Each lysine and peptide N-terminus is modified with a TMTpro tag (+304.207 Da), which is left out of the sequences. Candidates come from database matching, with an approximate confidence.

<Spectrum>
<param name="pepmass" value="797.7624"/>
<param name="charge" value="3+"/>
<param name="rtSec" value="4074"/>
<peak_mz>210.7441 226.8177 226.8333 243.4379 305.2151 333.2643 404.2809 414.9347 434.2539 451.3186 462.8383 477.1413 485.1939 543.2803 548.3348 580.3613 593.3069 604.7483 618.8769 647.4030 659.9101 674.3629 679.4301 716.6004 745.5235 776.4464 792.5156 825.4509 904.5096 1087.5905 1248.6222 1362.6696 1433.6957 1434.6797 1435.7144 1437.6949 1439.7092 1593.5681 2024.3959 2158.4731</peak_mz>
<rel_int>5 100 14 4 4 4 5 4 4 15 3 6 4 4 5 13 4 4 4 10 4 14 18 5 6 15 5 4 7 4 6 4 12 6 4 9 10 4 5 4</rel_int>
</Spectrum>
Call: VSGVEQSGAEGM(ox)FIVEK
Confidence: confident
Mods: oxidation on M12
Elemental formula: C92[13C]14H173N21[15N]4O34S
Calculated mass: 2390.2649 Da
Precursor error: +0.2 ppm
Matched intensity: 29%
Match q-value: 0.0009
Taxon: Bdellovibrio bacteriovorus
Measured neutral mass: 2390.265 Da
Order taken from the database: S2-G3, S7-F13
Identified fragments:
305.2151	intact tag
404.2809	b(1)
451.3186	y(1)
548.3348	b(3)
580.3613	y(2)
647.4030	b(4)
679.4301	y(3)
776.4464	b(5)
792.5156	y(4)
904.5096	b(6)
1434.6797	b(12)-H2O

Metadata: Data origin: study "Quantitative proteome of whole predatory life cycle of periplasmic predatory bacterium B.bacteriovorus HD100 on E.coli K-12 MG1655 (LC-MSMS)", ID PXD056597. Origin (species): Bdellovibrio bacteriovorus HD100. Sample details: strain: HD100 and K-12 MG1655; material: cell pellet; genotype: wild type; medium: Ca/HEPES buffer. Proteins were proteolysed with trypsin. The data come from Orbitrap Fusion Lumos.